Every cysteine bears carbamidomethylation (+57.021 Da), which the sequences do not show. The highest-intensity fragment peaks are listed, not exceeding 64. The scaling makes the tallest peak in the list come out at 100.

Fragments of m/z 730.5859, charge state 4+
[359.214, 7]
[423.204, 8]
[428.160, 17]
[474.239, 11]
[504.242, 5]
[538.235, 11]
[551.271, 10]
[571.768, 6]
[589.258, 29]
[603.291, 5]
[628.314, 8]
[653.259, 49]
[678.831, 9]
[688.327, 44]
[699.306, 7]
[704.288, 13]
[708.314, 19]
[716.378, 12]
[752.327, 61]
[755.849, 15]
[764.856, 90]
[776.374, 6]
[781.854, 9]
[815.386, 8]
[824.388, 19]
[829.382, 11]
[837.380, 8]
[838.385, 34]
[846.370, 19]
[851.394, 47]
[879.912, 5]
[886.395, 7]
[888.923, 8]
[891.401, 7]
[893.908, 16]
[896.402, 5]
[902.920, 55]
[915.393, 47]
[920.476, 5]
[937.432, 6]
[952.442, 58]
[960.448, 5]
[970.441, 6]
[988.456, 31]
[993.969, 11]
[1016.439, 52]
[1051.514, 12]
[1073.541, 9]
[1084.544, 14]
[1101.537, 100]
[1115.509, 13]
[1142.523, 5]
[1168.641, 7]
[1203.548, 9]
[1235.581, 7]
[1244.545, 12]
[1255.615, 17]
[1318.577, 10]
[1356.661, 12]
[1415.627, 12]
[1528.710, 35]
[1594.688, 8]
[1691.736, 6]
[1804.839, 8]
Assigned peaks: y3 +TM(ox)R 423.204 | y4 +D 538.235 | y5 +D 653.259 | y6 +V 752.327 | y7 +Y 915.393 | y8 +T 1016.439 | y9 +V 1115.509 | y10 +E 1244.545 | b6 716.378 | b10 1101.537 | b10²⁺ 551.271 | b12 +PG 1255.615 | b12²⁺ 628.314 | b13 +T 1356.661 | b13²⁺ 678.831 | b15 +GD 1528.710 | b15²⁺ 764.856 | b16²⁺ +F 838.385 | b17 +E 1804.839 | b17²⁺ 902.920 | b18²⁺ +V 952.442 | y5-CH4SO 589.258 | y6-CH4SO 688.327 | y7-CH4SO 851.394 | y9-CH4SO 1051.514 | b15-H2O²⁺ 755.849 | b16-H2O²⁺ 829.382 | b17-H2O²⁺ 893.908 | b19-H2O²⁺ 993.969 | a10 1073.541 | internal PDSFR 603.291
Suggested sequence: LPDSFRPSSNPGTGDFEVTYVDDTM(ox)R
Confidence in the match: 99%
Alternative assignments: none in contention
PTMs: oxidation on M25; Molecular formula: C125H187N33O46S; Calculated mass: 2918.3029 Da; Share of listed intensity explained: 74%; Backbone bonds with an ion: 13 of 25; Measured neutral mass: 2918.314 Da

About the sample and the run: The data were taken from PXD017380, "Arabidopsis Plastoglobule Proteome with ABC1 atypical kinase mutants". Source organism: Arabidopsis thaliana. Sample details: strain: Col-0; time: 2.5 weeks growth; medium: soil, 16 hour photoperiod. The proteins had been digested by trypsin. Analysis was carried out on Q Exactive.